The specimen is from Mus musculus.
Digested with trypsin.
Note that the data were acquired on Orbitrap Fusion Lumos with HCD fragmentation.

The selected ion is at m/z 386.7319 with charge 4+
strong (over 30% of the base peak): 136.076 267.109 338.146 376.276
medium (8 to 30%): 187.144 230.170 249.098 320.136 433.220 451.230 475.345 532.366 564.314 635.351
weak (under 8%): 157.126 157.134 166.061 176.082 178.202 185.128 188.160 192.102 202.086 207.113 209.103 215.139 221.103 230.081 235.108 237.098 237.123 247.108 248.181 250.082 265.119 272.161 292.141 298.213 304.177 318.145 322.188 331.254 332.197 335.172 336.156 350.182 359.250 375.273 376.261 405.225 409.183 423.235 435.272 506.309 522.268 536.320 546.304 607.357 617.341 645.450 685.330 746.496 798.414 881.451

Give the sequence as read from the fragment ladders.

At charge 4+, a precursor m/z of 386.7319 gives a neutral mass of 1542.898 Da.

From a start of water plus a proton (19.018), the y ions read from the C-terminal end:
y1 376.276: +357.258 = K(+229.16)
y2 475.345: +99.069 = V
y3 532.366: +57.021 = G
y4 645.450: +113.084 = L/I
y5 746.496: +101.046 = T
Whole peptide (MH+) minus the last y ion: 797.41 = residues not identified by this step

The b ions, taken from the N-terminus, build up from a proton (1.007):
b2 267.109: +266.102 = a gap that could be E + H
b3 338.146: +71.037 = A
b4 451.230: +113.084 = L/I
b5 564.314: +113.084 = L/I
b6 635.351: +71.037 = A
b7 798.414: +163.063 = Y

Result: <266.102>ALLAYTLGVK[+229.1629], incomplete where a mass is shown. Mass does not tell L from I, so L stands for either.

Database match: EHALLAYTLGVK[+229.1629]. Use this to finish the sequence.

Gap 266.102 -> EH (266.102)
Peptide mass: 1542.897 Da (calculated).

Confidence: 0.99
Marked peaks:
mz,ion
376.276,y1
475.345,y2
532.366,y3
645.450,y4
746.496,y5
267.109,b2
338.146,b3
451.230,b4
564.314,b5
635.351,b6
798.414,b7
359.250,y1-NH3
249.098,b2-H2O
320.136,b3-H2O
433.220,b4-H2O
546.304,b5-H2O
617.341,b6-H2O
881.451,b8-H2O
423.235,a4
536.320,a5
607.357,a6
157.134,int(AL-CO)
185.128,int(AL)
187.144,int(TL-CO)
207.113,int(AY-CO)
209.103,int(HA)
215.139,int(TL)
235.108,int(AY)
237.123,int(YT-CO)
247.108,int(YT-H2O)
265.119,int(YT)
272.161,int(TLG)
298.213,int(ALL)
318.145,int(AYT-H2O)
322.188,int(HAL)
336.156,int(AYT)
435.272,int(HALL)
136.076,imm(Y)
230.170,intact tag